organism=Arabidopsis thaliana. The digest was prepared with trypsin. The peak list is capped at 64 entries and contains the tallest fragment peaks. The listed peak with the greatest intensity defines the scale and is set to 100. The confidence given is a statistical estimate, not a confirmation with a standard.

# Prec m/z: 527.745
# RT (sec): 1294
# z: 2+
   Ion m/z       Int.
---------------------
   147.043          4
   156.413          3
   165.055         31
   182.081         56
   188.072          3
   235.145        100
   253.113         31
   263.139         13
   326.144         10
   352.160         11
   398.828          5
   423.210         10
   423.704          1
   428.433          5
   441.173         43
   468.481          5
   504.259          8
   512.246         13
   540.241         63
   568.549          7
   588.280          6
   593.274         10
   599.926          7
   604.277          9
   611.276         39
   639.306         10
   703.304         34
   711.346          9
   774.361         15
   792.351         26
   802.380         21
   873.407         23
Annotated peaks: 182.081 (y1) | 235.145 (a2) | 263.139 (b2) | 326.144 (int STH) | 352.160 (b6++) | 441.173 (int STHD) | 588.280 (b5) | 604.277 (y5) | 703.304 (b6) | 792.351 (y7) | 802.380 (b7) | 873.407 (b8)
Proposed peptide: YVSTHDVAY (99%)
Theoretical neutral mass: 1053.4767 Da | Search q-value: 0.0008 | Cleavage: one end was not made by the enzyme